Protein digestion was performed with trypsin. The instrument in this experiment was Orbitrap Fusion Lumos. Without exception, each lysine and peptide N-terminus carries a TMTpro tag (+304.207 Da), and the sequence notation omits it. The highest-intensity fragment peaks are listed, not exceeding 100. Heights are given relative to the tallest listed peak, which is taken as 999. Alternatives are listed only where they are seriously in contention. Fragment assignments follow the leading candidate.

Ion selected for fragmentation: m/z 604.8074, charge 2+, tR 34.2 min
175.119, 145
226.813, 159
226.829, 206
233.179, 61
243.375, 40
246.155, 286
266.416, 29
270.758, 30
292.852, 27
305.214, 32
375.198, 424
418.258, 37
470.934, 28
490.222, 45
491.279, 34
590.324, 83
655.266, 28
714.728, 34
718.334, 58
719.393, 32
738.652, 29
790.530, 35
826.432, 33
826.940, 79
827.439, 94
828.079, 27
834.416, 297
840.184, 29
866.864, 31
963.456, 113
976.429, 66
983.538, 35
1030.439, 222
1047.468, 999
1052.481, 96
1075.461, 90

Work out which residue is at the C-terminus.
Arginine (R)

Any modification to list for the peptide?
Yes. Modification entry: deamidation on Q2.

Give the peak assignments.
{"y1": 175.12, "y2": 246.16, "y3": 375.20, "y4": 490.22, "y6": 718.33, "b2": 491.28, "b4": 719.39, "b5": 834.42, "b6": 963.46, "cleaved tag": 305.21}

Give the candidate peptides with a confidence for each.
GQ(deam)DLDEAR, probability 98%

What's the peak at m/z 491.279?
The ion at m/z 491.279 is b2, corresponding to the first 2 residues (GQ), charge 1+.

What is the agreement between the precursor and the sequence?
Against the calculated m/z of 604.8075, the error is -0.2 ppm.